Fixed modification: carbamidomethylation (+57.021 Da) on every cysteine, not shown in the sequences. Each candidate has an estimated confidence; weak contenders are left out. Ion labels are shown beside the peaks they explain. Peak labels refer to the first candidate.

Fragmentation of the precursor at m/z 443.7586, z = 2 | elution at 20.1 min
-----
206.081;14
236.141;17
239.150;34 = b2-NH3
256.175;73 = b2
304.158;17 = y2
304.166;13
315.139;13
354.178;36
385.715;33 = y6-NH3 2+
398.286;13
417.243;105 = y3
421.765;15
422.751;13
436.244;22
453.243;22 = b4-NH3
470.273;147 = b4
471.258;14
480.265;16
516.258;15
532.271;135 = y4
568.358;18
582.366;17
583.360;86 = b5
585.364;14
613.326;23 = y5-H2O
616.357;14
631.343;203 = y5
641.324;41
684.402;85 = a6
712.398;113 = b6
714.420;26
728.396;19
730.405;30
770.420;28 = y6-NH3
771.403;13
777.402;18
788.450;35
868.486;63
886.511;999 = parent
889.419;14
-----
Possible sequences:
  VRVDLER: 0.99
Modifications: none; Calculated monoisotopic mass: 885.5032 Da; Bond coverage: 5 of 6; Neutral mass: 885.503 Da; Stretches of unproven order: V1-R2

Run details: Taxonomy: Caulobacter vibrioides NA1000. Sample conditions: strain: NA1000; material: whole cells. The sample was digested using trypsin. Instrument: timsTOF Pro.